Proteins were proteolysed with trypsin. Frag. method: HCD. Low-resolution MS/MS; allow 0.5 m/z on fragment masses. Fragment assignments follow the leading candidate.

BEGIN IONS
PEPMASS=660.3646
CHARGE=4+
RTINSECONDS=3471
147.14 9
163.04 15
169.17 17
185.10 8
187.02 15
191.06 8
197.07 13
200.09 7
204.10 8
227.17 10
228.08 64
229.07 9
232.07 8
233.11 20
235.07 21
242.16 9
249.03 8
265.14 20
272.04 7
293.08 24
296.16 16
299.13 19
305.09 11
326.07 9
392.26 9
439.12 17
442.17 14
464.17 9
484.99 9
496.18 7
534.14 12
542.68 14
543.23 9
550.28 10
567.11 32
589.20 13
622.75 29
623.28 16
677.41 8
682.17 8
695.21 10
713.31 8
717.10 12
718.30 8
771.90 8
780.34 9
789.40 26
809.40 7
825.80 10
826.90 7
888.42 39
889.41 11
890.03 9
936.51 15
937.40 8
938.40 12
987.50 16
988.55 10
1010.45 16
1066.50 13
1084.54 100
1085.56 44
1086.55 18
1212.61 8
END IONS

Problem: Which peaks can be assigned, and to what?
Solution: 147.14 = y1 | 305.09 = y3 | 442.17 = y4 | 589.20 = y5 | 789.40 = y7 | 888.42 = y8 | 987.50 = y9 | 1084.54 = y10 | 1212.61 = y11 | 890.03 = y16++ | 1010.45 = y19++ | 717.10 = y20+++ | 228.08 = b3 | 200.09 = a3 | 299.13 = a4 | 543.23 = b11++ or y10++ | 889.41 = y8 M+1

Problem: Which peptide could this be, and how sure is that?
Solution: GGLVYEAGLKPNNLKPVVAEFHGTK
Certainty: 99%

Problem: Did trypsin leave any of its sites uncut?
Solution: There are none.

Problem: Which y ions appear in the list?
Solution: y1, y3, y4, y5, y7, y8, y9, y10, y11, y16, y19 and y20.

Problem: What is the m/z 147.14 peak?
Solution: At m/z 147.14: y1, corresponding to the last residue (K), charge 1+.

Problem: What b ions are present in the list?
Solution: b3.